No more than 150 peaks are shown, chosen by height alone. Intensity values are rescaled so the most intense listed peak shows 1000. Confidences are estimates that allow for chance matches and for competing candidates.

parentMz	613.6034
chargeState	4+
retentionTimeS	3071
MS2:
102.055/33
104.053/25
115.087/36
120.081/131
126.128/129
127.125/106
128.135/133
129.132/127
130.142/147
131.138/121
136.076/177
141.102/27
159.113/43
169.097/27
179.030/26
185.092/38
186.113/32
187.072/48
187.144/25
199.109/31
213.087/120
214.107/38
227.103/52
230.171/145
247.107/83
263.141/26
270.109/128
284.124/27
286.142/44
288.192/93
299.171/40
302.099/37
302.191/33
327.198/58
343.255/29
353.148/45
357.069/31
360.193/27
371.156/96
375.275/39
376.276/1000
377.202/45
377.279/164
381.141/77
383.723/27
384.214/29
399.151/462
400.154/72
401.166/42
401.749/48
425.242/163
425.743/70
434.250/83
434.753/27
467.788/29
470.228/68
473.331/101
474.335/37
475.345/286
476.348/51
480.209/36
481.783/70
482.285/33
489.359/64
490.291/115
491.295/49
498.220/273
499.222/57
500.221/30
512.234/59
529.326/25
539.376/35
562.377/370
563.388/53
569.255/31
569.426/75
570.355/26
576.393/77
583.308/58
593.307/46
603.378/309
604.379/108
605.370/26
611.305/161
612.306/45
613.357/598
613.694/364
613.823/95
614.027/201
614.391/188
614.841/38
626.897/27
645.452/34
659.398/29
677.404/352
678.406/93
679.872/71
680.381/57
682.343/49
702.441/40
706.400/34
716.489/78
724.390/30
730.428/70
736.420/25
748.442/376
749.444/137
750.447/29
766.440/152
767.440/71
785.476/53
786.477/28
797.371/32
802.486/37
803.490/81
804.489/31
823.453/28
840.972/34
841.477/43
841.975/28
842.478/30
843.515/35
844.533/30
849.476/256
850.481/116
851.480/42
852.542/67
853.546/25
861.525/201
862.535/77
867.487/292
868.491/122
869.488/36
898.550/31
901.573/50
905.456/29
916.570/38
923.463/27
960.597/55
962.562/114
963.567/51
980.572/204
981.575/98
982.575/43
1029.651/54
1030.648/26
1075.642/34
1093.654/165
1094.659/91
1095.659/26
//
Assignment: [+229.1629]-M[+15.9949]LIYTILPDGEVIADSVK[+229.1629], firm
Molecular formula: C106[13C]8H189N21[15N]2O33S
Calculated mass: 2450.3748 Da
Mass error: +4.0 ppm
Backbone bonds with an ion: 14 of 17
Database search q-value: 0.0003
Matched peaks: 102.055 (E immonium), 104.053 (M immonium), 126.128 (tag reporter), 127.125 (tag reporter), 128.135 (tag reporter), 129.132 (tag reporter), 130.142 (tag reporter), 131.138 (tag reporter), 136.076 (Y immonium), 185.092 (internal-PD-CO), 187.072 (internal-GE), 213.087 (internal-PD), 230.171 (whole tag), 270.109 (internal-PDG), 286.142 (internal-GEV), 302.099 (internal-DGE), 376.276 (y1), 377.202 (b1), 377.279 (y1 isotope), 399.151 (internal-PDGE), 400.154 (internal-PDGE isotope), 401.166 (internal-DGEV), 475.345 (y2), 476.348 (y2 isotope), 490.291 (b2), 491.295 (b2 isotope), 498.220 (internal-PDGEV), 499.222 (internal-PDGEV isotope), 500.221 (internal-PDGEV 2nd isotope), 539.376 (b3-CH4SO), 562.377 (y3), 603.378 (b3), 604.379 (b3 isotope), 611.305 (internal-PDGEVI), 612.306 (internal-PDGEVI isotope), 659.398 (y4-H2O), 677.404 (y4), 678.406 (y4 isotope), 679.872 (y11 2+), 702.441 (b4-CH4SO), 730.428 (y5-H2O), 736.420 (y12 2+), 748.442 (y5), 749.444 (y5 isotope), 750.447 (y5 2nd isotope), 766.440 (b4), 767.440 (b4 isotope), 803.490 (b5-CH4SO), 804.489 (b5-CH4SO isotope), 843.515 (y6-H2O), 849.476 (b5-H2O), 850.481 (b5-H2O isotope), 851.480 (b5-H2O 2nd isotope), 861.525 (y6), 862.535 (y6 isotope), 867.487 (b5), 868.491 (b5 isotope), 869.488 (b5 2nd isotope), 916.570 (b6-CH4SO), 960.597 (y7), 962.562 (b6-H2O), 963.567 (b6-H2O isotope), 980.572 (b6), 981.575 (b6 isotope), 982.575 (b6 2nd isotope), 1029.651 (b7-CH4SO), 1030.648 (b7-CH4SO isotope), 1075.642 (b7-H2O), 1093.654 (b7), 1094.659 (b7 isotope), 1095.659 (b7 2nd isotope)

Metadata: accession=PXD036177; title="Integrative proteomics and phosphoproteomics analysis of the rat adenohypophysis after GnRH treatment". This one is from Rattus norvegicus. Experimental condition: material: adenohypophysis; multiplexed conditions: negative control and GnRH (gonadorelin) treated. Protein cleavage by trypsin. Instrument and fragmentation method: Q Exactive HF, HCD.